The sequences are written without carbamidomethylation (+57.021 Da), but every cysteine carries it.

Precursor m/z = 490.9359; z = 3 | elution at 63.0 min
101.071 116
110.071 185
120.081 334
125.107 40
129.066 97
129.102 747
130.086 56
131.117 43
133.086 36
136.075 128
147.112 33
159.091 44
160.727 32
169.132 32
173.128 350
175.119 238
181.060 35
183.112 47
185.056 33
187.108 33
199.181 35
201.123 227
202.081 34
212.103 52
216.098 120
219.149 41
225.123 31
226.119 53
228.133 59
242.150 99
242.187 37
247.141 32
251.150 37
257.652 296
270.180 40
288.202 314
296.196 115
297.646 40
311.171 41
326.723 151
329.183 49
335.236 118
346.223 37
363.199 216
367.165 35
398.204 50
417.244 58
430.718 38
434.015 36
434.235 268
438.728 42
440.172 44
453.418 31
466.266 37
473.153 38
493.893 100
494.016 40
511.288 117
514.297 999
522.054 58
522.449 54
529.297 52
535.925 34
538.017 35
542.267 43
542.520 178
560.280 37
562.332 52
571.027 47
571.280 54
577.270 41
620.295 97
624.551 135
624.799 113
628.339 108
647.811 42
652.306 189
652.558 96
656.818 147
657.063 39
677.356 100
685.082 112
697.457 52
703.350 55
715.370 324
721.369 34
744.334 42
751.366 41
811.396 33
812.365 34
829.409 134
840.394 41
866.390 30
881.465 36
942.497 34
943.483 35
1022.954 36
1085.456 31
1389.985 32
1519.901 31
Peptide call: LSLSQLNSNPELR
Estimated confidence: very strong, 99%
Elemental formula: C62H107N19O22; Calculated monoisotopic mass: 1469.7838 Da; Precursor error: +1.4 ppm; Intensity explained: 37%; Backbone bonds with an ion: 9 of 12; From protein: Prominin-1 (PROM1, O43490); Position in protein: 321-333; Protein's organism: Homo sapiens; Measured neutral mass: 1469.786 Da; Order not shown by the fragments: L1-S2, L3-Q5
Peak labels:
y1+ 175.119
y2+ 288.202
y3+ 417.244
y4+ 514.297
y4++ 257.652
y5+ 628.339
y6+ 715.370
y7+ 829.409
y8+ 942.497
b2+ 201.123
b5+ 529.297
y7-H2O+ 811.396
b2-H2O+ 183.112
b3-H2O+ 296.196
b5-H2O+ 511.288
a2+ 173.128
internal-LSQ-H2O 311.171
internal-LSQ 329.183
imm(Q) 101.071

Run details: The sample material stems from Homo sapiens. Secretome and extracellular vesicle proteins from AML blast cultures were analysed by LC-MS/MS on a Q Exactive. The sample was digested using trypsin. Note that fragmentation was by HCD.